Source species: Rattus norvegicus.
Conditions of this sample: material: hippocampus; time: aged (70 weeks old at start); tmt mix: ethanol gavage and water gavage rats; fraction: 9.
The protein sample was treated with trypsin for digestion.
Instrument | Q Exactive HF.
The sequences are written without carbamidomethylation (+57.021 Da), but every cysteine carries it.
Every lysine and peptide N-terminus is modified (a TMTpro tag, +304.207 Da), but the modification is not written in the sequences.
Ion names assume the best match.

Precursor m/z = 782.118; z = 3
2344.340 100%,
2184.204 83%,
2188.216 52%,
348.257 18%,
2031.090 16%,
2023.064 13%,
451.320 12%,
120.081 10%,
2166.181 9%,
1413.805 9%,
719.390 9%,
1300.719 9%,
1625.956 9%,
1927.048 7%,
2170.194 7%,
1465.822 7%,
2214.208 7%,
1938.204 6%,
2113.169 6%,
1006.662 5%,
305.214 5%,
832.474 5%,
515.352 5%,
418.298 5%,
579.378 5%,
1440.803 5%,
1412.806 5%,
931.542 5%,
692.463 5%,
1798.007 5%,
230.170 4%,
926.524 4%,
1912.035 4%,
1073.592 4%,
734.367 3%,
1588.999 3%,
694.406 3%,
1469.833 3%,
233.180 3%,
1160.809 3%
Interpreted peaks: y1 at 451.320; y5 at 926.524; y6 at 1073.592; y9 at 1300.719; y10 at 1413.805; y12 at 1625.956; y14 at 1798.007; y15 at 1927.048; b1 at 418.298; b4 at 719.390; b5 at 832.474; b6 at 931.542; precursor at 2344.340; immonium F at 120.081; whole tag at 305.214
Assignment: IEGDLVLGGLFPINEK plus a sodium ion in place of a proton (+21.982 Da), site not determined - good
Protein: Metabotropic glutamate receptor 3 (Grm3, P31422); Location: 35-50; Species: Rattus norvegicus; Measured neutral mass: 2343.332 Da